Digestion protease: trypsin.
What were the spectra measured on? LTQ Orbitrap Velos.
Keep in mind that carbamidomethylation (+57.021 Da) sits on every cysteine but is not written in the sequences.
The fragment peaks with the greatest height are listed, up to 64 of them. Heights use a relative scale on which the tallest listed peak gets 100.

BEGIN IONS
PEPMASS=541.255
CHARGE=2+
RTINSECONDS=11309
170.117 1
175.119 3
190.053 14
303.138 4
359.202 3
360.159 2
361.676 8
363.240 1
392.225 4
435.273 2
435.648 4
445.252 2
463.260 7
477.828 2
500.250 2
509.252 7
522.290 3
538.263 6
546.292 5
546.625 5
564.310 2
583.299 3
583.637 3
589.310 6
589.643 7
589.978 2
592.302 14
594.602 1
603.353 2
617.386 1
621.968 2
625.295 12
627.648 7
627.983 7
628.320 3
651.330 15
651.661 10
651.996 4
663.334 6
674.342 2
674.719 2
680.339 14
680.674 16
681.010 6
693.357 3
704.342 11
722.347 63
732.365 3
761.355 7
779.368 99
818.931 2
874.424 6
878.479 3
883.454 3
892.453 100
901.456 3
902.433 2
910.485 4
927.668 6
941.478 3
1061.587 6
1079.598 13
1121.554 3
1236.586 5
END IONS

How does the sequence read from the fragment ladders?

The neutral mass is 1080.495 Da for the 2+ precursor at m/z 541.255.

y series (read from the C-terminus; start 19.018, water plus a proton):
y1 175.119: +156.101 = R
y ion 538.263: +363.144 = an unresolved gap
y ion 625.295: +87.032 = S
y ion 722.347: +97.052 = P
y ion 779.368: +57.021 = G
y ion 892.453: +113.085 = L/I
Whole peptide (MH+) minus the last y ion: 189.05 = M(+15.99) with the terminal +42.01

b ions in order from the N-terminus, measured from a proton (1.007):
b1 190.053: +189.046 = M(+15.99) with the terminal +42.01
b2 303.138: +113.085 = L/I
b3 360.159: +57.021 = G

That gives [Acetyl]-M[Oxidation]LGPS[gap 363.144]R; these steps do not settle the rest. I and L are not distinguished.

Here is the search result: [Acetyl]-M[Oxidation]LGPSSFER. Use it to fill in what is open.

- SFE: calculated 363.143, observed 363.144
Total: 1080.491 Da calculated, 1080.495 Da from the precursor.

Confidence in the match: 99%
Peak labels:
175.119,y1
190.053,b1
303.138,b2
360.159,b3
361.676,y6++
509.252,prec-CH4SO++
538.263,y4
625.295,y5
704.342,y6-H2O
722.347,y6
761.355,y7-H2O
779.368,y7
892.453,y8